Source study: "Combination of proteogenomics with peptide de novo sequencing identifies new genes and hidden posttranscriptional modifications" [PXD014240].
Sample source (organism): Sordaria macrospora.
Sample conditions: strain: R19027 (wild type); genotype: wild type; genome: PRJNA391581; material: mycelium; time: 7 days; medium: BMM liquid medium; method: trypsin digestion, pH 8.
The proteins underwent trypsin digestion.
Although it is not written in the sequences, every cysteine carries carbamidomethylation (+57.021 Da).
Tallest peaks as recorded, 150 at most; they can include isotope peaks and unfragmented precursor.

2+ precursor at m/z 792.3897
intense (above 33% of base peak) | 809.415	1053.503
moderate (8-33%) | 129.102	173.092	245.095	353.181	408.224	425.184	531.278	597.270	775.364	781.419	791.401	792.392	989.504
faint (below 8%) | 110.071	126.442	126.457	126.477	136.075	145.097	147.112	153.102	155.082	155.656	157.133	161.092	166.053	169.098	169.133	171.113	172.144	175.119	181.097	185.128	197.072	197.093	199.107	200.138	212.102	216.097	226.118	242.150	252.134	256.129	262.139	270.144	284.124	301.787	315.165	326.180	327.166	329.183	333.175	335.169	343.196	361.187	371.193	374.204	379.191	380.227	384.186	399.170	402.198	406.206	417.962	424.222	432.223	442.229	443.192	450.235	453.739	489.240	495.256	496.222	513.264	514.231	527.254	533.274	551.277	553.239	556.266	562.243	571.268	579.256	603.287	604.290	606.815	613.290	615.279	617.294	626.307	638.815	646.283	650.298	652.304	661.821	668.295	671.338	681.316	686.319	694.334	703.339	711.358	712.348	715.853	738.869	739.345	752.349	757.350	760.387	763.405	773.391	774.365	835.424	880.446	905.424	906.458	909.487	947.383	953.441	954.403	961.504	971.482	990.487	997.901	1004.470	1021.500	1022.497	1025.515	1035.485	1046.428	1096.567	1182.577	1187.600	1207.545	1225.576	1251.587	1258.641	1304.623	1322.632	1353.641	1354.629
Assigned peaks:
- y2, 161.092
- y3, 262.139
- y4, 333.175
- y6, 531.278
- y8, 775.364
- y10, 971.482
- y13, 1182.577
- b2, 200.138
- b3, 315.165
- b4, 402.198
- b6, 556.266
- b7, 613.290
- b9, 809.415
- b10, 906.458
- b10²⁺, 453.739
- b11, 1053.503
- b11²⁺, 527.254
- b13, 1251.587
- b13²⁺, 626.307
- b14, 1322.632
- b14²⁺, 661.821
- b15²⁺, 712.348
- y6-H2O, 513.264
- y8-H2O, 757.350
- b4-H2O, 384.186
- b11-CH4SO, 989.504
- b11-H2O, 1035.485
- b13-CH4SO, 1187.600
- b13-H2O²⁺, 617.294
- b14-CH4SO, 1258.641
- b14-H2O, 1304.623
- b15-H2O²⁺, 703.339
- b16-H2O²⁺, 738.869
- b16-NH3²⁺, 739.345
- a2, 172.144
- a4, 374.204
- a9, 781.419
- p-CH4SO²⁺, 760.387
- p²⁺, 792.392
- internal-TA-CO, 145.097
- internal-PG, 155.082
- internal-PT-CO, 171.113
- internal-TA, 173.092
- internal-PT-H2O, 181.097
- internal-PT, 199.107
- internal-PGG, 212.102
- internal-PM[Oxidation], 245.095
- internal-PTA-H2O, 252.134
- internal-PTA, 270.144
- internal-PTAT, 371.193
- internal-PGGPV, 408.224
- internal-PTATA, 442.229
- internal-PM[Oxidation]PT, 443.192
- internal-PM[Oxidation]PTA, 514.231
- internal-PM[Oxidation]PTAT, 615.279
Interpretation: KADSPGGPVPM[Oxidation]PTATAA (99%)
Modifications: oxidation on M11
Bonds covered: 11 of 16
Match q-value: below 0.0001
Taxon: Sordaria macrospora